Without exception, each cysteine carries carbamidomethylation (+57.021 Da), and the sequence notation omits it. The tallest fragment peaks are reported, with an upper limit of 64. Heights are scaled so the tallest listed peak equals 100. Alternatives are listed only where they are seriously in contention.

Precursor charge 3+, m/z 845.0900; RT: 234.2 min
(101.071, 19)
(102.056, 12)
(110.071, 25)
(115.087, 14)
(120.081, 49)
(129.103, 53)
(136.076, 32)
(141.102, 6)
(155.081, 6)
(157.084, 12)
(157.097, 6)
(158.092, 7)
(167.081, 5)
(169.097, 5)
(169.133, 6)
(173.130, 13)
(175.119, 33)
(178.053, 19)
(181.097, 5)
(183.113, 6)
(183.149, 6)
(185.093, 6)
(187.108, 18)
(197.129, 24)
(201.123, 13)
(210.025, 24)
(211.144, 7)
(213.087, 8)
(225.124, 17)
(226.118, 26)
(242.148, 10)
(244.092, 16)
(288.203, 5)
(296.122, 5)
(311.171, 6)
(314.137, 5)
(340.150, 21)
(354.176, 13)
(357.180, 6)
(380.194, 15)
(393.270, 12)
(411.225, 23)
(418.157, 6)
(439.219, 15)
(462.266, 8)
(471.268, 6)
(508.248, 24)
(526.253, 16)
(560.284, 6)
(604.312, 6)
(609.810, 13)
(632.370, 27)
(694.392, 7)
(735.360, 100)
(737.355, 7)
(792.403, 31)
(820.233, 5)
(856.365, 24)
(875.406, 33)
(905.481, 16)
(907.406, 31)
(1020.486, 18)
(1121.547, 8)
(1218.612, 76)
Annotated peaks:
y1: 175.119
y2: 288.203
y4: 462.266
y6: 632.370
y7: 792.403
y8: 905.481
y10: 1121.547
y11: 1218.612
y11^2: 609.810
b2: 242.148
b3: 357.180
y1-17: 158.092
b2-17: 225.124
b3-17: 340.150
b4-17: 439.219
b5-17: 526.253
b8-17: 856.365
a1: 101.071
PSE-18 internal: 296.122
PSE internal: 314.137
SSNE internal: 418.157
imm(E): 102.056
Leading candidate: QLDVSSNELQSLPSELCGLSSLR isolated at M+1
Match probability: 50%
Also possible: QLDVSSN[+0.9840]ELQSLPSELCGLSSLR (20%); QLDVSSNELQ[+0.9840]SLPSELCGLSSLR (15%); something else (15%)
Organism: Homo sapiens | Precursor neutral mass: 2532.248 Da (M+1 peak)

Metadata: The sample under study is from Homo sapiens. Recorded for this sample: material: peripheral blood mononuclear cells; treatment: inflammatory stimulation plus dexamethasone; extract: nuclear proteins; method: Q Exactive LC-MS/MS. The proteins were cleaved with trypsin. The experiment used HCD for fragmentation.